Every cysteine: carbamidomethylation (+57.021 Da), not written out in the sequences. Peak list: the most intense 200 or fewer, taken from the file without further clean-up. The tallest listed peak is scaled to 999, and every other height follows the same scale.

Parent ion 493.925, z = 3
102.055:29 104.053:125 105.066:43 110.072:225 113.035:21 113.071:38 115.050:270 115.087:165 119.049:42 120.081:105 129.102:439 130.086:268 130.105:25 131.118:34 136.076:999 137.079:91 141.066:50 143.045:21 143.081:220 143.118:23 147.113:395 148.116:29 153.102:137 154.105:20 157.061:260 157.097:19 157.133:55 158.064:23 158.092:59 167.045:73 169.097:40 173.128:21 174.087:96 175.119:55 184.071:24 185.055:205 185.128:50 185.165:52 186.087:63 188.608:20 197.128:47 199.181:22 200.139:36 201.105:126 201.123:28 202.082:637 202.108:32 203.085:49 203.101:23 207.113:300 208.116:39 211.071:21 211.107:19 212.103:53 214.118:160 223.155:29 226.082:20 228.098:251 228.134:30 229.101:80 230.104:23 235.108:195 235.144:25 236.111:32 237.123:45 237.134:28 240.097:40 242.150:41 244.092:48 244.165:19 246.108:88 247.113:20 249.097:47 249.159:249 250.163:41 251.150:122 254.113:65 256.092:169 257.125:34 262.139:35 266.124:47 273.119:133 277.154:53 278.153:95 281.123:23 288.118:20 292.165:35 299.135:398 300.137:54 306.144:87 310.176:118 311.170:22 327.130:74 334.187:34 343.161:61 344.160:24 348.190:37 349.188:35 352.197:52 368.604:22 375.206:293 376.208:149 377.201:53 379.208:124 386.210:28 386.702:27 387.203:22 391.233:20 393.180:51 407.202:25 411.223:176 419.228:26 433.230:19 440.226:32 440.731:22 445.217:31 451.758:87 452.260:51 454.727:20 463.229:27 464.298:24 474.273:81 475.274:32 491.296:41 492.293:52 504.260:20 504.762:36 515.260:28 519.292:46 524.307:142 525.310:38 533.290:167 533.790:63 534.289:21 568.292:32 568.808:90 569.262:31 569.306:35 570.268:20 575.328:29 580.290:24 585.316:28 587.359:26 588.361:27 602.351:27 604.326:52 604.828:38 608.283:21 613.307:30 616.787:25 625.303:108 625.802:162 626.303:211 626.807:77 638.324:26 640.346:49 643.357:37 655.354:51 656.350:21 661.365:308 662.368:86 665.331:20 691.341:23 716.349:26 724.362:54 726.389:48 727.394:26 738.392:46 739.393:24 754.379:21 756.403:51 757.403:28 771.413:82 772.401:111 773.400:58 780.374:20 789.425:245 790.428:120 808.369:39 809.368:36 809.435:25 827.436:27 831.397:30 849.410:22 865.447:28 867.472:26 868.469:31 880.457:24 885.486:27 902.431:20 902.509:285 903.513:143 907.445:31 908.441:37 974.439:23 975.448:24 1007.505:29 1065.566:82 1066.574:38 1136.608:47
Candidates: {"SNAAAYLQHLTYK": "99%"}
Modified residues: none
Formula: C67H102N18O20
Theoretical neutral mass: 1478.7518 Da
Share of listed intensity explained: 56%
Cleavages seen: 11 of 12
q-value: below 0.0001
Fragment annotation:
mz,ion
147.113,y1 +K
310.176,y2 +Y
411.223,y3 +T
524.307,y4 +L
661.365,y5 +H
789.425,y6 +Q
902.509,y7 +L
451.758,y7(2+)
1065.566,y8 +Y
533.290,y8(2+)
1136.608,y9 +A
568.808,y9(2+)
604.326,y10(2+) +A
202.082,b2 +SN
273.119,b3 +A
344.160,b4 +A
691.341,b7 +AYL
129.102,y1-H2O
130.086,y1-NH3
292.165,y2-H2O
643.357,y5-H2O
771.413,y6-H2O
772.401,y6-NH3
386.210,y6-H2O(2+)
386.702,y6-NH3(2+)
885.486,y7-NH3
184.071,b2-H2O
185.055,b2-NH3
256.092,b3-NH3
327.130,b4-NH3
174.087,a2
115.087,internal-AA-CO
143.081,internal-AA
158.092,internal-NA-CO
186.087,internal-NA
207.113,internal-AY-CO
214.118,internal-AAA
223.155,internal-HL-CO
235.108,internal-AY
242.150,internal-LQ
251.150,internal-HL
257.125,internal-NAA
266.124,internal-QH
306.144,internal-AAY
334.187,internal-HLT-H2O
348.190,internal-AYL
352.197,internal-HLT
379.208,internal-LQH
419.228,internal-AAYL
492.293,internal-LQHL
515.260,internal-HLTY
110.072,imm H
136.076,imm Y
130.105,y1-H2O+i
137.079,imm Y+i
148.116,y1+i
203.085,b2+i
208.116,internal-AY-CO+i
236.111,internal-AY+i
387.203,y6-NH3(2+)+i
452.260,y7(2+)+i
525.310,y4+i
533.790,y8(2+)+i
534.289,y8(2+)+2i
569.306,y9(2+)+i
604.828,y10(2+)+i
662.368,y5+i
773.400,y6-NH3+i
790.428,y6+i
903.513,y7+i
1066.574,y8+i
Probable second peptide in the scan: LYEQHHVVQDMLVPMK [z=4] - b2 277.154, y2 278.153, y3 375.206, y4 474.273, y5 587.359, b6 808.369, b7 907.445

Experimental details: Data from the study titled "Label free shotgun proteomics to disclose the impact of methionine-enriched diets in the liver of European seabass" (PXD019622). Source species: Dicentrarchus labrax. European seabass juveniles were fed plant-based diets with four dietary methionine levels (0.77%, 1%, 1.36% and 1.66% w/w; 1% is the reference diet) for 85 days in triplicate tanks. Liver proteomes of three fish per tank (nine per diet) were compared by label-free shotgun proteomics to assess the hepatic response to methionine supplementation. Conditions of this sample: material: liver; time: 85 days of feeding. The proteins were cleaved with trypsin. Spectra from Q Exactive.